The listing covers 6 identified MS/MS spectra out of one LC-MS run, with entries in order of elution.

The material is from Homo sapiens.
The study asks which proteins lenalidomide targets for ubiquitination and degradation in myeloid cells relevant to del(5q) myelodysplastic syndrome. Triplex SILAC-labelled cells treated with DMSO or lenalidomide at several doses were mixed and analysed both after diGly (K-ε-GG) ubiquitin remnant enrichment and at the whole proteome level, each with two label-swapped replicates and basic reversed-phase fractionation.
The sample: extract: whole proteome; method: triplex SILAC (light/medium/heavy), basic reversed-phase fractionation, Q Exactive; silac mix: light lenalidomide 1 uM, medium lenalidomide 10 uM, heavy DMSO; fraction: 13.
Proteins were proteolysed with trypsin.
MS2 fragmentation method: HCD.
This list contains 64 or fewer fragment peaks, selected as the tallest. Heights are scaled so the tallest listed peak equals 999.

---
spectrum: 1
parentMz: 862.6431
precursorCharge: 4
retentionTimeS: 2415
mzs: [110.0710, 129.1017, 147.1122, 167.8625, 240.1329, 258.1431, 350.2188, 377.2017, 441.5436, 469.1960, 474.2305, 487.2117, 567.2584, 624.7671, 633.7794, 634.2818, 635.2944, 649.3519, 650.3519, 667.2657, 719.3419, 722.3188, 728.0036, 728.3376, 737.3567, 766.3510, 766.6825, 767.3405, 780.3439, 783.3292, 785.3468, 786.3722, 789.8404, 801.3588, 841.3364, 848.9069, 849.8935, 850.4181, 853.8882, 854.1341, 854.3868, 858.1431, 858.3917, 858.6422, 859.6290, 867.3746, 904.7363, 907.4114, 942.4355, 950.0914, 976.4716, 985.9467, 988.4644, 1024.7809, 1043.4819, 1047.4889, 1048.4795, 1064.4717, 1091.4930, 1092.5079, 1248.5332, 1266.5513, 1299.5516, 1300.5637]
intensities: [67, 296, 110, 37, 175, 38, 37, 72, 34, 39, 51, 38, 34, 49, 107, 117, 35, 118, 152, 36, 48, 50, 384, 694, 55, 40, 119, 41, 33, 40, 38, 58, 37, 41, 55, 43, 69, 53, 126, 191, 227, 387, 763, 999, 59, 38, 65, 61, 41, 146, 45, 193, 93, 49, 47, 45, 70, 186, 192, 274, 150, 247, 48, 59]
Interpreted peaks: y1 +K (147.1122), y3 +TE (377.2017), y8 (1047.4889), y15 2+ (942.4355), y16 2+ +S (985.9467), y18 2+ +PN (1091.4930), y18 3+ (728.0036), y19 3+ +D (766.3510), y22 2+ +DAD (1299.5516), y24 3+ +HL (950.0914), b2 +EK (258.1431), b4 +ND (487.2117), b6 +IH (737.3567), b11 (1266.5513), b11 2+ (633.7794), y1-H2O (129.1017), b2-H2O (240.1329), b4-H2O (469.1960), b6-H2O (719.3419), b8-H2O 2+ (474.2305), b10-H2O 2+ (567.2584), b11-H2O (1248.5332), b11-H2O 2+ (624.7671), b16-NH3 2+ (867.3746), prec-H2O 4+ (858.1431), prec-NH3 4+ (858.3917), Imm-H (110.0710), b11 2+ M+1 (634.2818), y18 3+ M+1 (728.3376), prec-NH3 4+ M+1 (858.6422)
Peptide call: EKNDIHLDADDPNSADKHRNDC(cam)PNWITEK [highly likely, 90%]
Matched intensity: 68%; Bonds covered: 12 of 28; Measured neutral mass: 3446.543 Da

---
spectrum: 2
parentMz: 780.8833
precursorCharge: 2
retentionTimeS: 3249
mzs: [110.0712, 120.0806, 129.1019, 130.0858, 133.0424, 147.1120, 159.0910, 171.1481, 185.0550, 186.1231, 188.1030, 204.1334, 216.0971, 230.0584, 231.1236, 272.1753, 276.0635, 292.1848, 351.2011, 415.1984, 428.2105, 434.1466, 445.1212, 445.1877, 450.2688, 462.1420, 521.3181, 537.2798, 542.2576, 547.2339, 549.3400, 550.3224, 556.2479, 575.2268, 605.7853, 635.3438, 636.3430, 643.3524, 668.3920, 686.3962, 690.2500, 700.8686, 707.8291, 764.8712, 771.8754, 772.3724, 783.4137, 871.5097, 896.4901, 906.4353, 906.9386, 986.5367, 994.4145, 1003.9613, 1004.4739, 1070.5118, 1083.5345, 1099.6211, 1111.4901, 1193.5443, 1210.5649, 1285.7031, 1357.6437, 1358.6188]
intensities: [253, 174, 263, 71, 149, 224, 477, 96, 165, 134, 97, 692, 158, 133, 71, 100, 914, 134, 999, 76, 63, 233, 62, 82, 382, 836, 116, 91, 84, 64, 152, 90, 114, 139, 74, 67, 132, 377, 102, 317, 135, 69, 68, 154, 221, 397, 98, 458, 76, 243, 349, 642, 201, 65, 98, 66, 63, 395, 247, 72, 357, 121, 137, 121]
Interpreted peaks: y1 +K (147.1120), y2 +G (204.1334), y3 +F (351.2011), y4 +V (450.2688), y5 +V (549.3400), y6 +H (686.3962), y8 +GK (871.5097), y9 +D (986.5367), y10 +L (1099.6211), y11 +W (1285.7031), y11 2+ (643.3524), y12 2+ +D (700.8686), b2 +C(cam)D (276.0635), b3 +W (462.1420), b4 +L (575.2268), b5 +D (690.2500), b9 (1111.4901), b9 2+ (556.2479), b10 +V (1210.5649), b10 2+ (605.7853), b12 2+ +FG (707.8291), y1-H2O (129.1019), y1-NH3 (130.0858), y2-H2O (186.1231), b8-H2O (994.4145), b10-NH3 (1193.5443), a1 (133.0424), a3 (434.1466), a4 (547.2339), prec-H2O 2+ (771.8754), prec-NH3 2+ (772.3724), int. DWL (415.1984), Imm-H (110.0712), Imm-F (120.0806), Imm-W (159.0910)
Peptide call: C(cam)DWLDGKHVVFGK [almost certain, 99%]
Matched intensity: 76%; Bonds covered: 11 of 12; Measured neutral mass: 1559.752 Da

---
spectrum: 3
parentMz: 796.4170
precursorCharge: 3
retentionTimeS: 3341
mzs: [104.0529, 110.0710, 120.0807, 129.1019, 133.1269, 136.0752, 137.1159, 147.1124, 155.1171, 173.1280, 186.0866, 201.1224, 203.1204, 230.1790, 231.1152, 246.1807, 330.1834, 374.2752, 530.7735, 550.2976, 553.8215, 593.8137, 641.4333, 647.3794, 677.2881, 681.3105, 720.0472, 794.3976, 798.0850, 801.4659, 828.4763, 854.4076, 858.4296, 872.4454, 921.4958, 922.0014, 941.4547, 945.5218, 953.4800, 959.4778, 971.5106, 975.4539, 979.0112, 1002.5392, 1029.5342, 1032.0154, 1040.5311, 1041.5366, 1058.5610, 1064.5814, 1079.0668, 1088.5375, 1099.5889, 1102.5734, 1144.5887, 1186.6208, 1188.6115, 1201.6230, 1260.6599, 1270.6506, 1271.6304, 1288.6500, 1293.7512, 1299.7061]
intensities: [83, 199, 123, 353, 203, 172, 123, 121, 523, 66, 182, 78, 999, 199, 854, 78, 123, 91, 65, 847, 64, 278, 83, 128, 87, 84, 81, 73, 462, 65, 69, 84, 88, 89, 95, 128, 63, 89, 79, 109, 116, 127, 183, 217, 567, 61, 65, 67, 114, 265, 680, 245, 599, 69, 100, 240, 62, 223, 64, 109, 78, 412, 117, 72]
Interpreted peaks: y1 +K (147.1124), y2 +V (246.1807), y3 +K (374.2752), y6 +GPI (641.4333), y7 +C(cam) (801.4659), y9 +GS (945.5218), y10 +G (1002.5392), y11 +P (1099.5889), y11 2+ (550.2976), y12 +S (1186.6208), y12 2+ (593.8137), y13 +L (1299.7061), y18 2+ (921.4958), y19 2+ +D (979.0112), y20 2+ +T (1029.5342), y21 2+ +V (1079.0668), y22 2+ +M (1144.5887), b2 +VM (231.1152), b3 +V (330.1834), b9 (975.4539), b10 +I (1088.5375), b11 +L (1201.6230), b12 +S (1288.6500), y1-H2O (129.1019), b12-H2O (1270.6506), b12-NH3 (1271.6304), a2 (203.1204), a12 (1260.6599), int. VT-CO (173.1280), int. VT (201.1224), Imm-M (104.0529), y18 2+ M+1 (922.0014)
Peptide call: VMVTDADRSILSPGGSC(cam)GPIKVK [almost certain, 99%]
Matched intensity: 66%; Bonds covered: 16 of 22; Measured neutral mass: 2386.229 Da

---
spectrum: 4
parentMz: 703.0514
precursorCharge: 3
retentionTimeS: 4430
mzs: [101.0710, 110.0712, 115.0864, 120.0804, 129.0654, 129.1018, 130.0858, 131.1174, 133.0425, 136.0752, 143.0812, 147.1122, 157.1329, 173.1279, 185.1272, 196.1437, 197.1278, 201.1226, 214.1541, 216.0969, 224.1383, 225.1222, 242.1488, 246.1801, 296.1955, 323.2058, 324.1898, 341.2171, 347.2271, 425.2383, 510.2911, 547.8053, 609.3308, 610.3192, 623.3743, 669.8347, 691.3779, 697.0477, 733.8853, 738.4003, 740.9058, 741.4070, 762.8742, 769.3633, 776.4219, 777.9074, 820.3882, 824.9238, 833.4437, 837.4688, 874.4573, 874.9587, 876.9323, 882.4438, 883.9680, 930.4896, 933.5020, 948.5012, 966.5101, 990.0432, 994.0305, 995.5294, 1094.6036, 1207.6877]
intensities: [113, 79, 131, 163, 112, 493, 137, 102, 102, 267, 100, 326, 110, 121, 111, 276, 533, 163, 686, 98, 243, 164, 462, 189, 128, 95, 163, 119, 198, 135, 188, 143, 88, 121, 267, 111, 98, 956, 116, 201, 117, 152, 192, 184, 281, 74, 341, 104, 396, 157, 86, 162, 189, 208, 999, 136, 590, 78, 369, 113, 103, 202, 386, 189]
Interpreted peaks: y1 +K (147.1122), y2 +V (246.1801), y3 +T (347.2271), y4 +Y (510.2911), y5 +I (623.3743), y6 +D (738.4003), y7 +V (837.4688), y8 +E (966.5101), y9 +K (1094.6036), y9 2+ (547.8053), y10 +I (1207.6877), y12 2+ +C(cam)L (740.9058), y13 2+ +A (776.4219), y14 2+ +N (833.4437), y15 2+ +T (883.9680), y16 2+ +V (933.5020), y17 2+ +L (990.0432), b2 +QL (242.1488), b3 +V (341.2171), y1-H2O (129.1018), y1-NH3 (130.0858), y8-H2O (948.5012), y14-NH3 2+ (824.9238), y15-H2O 2+ (874.9587), b2-H2O (224.1383), b2-NH3 (225.1222), b3-H2O (323.2058), b3-NH3 (324.1898), b4-NH3 (425.2383), b6-H2O (609.3308), b6-NH3 (610.3192), b7-H2O (769.3633), b8-H2O (882.4438), b9-H2O (995.5294), b13-H2O 2+ (733.8853), a1 (101.0710), a2 (214.1541), prec-H2O 3+ (697.0477), int. VT-CO (173.1279), int. VT (201.1226), int. TN (216.0969), Imm-C(cam) (133.0425), Imm-Y (136.0752), y12 2+ M+1 (741.4070)
Peptide call: QLVTNAC(cam)LIKEVDIYTVK [almost certain, 99%]
Matched intensity: 78%; Bonds covered: 16 of 17; Measured neutral mass: 2106.132 Da

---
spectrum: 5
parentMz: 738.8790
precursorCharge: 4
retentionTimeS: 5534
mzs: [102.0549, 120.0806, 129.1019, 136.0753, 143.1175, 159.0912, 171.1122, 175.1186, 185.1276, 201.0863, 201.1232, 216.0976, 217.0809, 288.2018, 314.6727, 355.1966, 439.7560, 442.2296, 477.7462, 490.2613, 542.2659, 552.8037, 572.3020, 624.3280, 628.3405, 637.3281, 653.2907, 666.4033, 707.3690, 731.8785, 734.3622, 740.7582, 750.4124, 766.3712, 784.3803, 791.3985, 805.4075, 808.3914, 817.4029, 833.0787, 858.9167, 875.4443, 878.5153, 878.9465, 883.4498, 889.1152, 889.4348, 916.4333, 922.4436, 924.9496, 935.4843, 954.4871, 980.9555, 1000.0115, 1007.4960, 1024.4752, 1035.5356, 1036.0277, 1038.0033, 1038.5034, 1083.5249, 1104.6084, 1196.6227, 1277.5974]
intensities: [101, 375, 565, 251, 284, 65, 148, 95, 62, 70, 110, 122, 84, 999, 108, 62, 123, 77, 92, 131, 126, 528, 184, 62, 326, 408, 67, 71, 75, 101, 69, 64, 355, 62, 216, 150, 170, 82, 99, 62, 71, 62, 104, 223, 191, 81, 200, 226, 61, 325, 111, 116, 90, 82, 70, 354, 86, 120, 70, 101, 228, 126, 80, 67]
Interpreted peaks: y1 +R (175.1186), y2 +L (288.2018), y4 +SD (490.2613), y5 +F (637.3281), y6 +L (750.4124), y7 +K (878.5153), y7 2+ (439.7560), y9 +PE (1104.6084), y9 2+ (552.8037), y12 2+ +KDD (731.8785), y13 2+ +F (805.4075), y14 2+ +F (878.9465), y15 2+ +L (935.4843), y16 2+ +E (1000.0115), y17 2+ +A (1035.5356), y22 3+ (875.4443), b3 +AGS (216.0976), b6 +LKD (572.3020), b8 +PD (784.3803), b9 +V (883.4498), b9 2+ (442.2296), b10 +A (954.4871), b10 2+ (477.7462), b11 +E (1083.5249), b11 2+ (542.2659), b12 +L (1196.6227), b17 2+ (924.9496), b19 2+ +PE (1038.0033), b8-H2O (766.3712), b16-NH3 2+ (858.9167), b17-NH3 2+ (916.4333), int. VA-CO (143.1175), int. VA (171.1122), int. AE (201.0863), int. SL (201.1232), int. PEK (355.1966), Imm-E (102.0549), Imm-F (120.0806), b19 2+ M+1 (1038.5034)
Peptide call: AGSLKDPDVAELFFKDDPEKLFSDLR [almost certain, 99%]
Matched intensity: 68%; Bonds covered: 17 of 25; Measured neutral mass: 2951.487 Da

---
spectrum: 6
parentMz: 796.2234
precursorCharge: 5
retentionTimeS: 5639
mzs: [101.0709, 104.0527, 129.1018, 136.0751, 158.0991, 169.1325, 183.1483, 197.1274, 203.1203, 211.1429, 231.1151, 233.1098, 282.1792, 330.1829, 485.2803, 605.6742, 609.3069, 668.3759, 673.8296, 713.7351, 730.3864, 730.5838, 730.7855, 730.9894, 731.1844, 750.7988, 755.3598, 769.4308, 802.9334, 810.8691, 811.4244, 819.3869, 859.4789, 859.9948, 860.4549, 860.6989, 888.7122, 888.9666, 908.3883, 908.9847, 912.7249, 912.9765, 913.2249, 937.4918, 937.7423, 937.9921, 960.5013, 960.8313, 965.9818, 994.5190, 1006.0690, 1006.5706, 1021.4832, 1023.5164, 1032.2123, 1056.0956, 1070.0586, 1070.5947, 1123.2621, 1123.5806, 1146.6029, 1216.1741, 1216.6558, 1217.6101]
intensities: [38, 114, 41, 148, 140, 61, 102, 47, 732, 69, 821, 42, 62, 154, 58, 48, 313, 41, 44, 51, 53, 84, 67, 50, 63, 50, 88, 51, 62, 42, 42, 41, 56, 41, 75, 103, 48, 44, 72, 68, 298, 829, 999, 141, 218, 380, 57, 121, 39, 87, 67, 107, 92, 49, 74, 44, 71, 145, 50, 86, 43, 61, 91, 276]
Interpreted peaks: y8 (1021.4832), y10 +PV (1217.6101), y10 2+ (609.3069), y11 2+ +E (673.8296), y12 2+ +Y (755.3598), y13 2+ +Q (819.3869), y16 2+ +PPV (965.9818), y24 3+ (960.5013), y29 3+ (1146.6029), y31 3+ +PL (1216.6558), y31 5+ (730.3864), b2 +MV (231.1151), b3 +V (330.1829), y1-H2O (129.1018), y13-NH3 2+ (810.8691), a2 (203.1203), int. PLA (282.1792), int. PLAC(cam)LL (668.3759), Imm-Q (101.0709), Imm-M (104.0527), Imm-Y (136.0751), y31 5+ M+1 (730.5838), y31 5+ M+2 (730.7855), y31 5+ M+3 (730.9894), y24 3+ M+1 (960.8313)
Peptide call: MVVPLAC(cam)LLTPLKERPDLPPVQYEPVLC(cam)SRPTC(cam)K [highly likely, 90%]
Matched intensity: 42%; Bonds covered: 10 of 33; Measured neutral mass: 3976.081 Da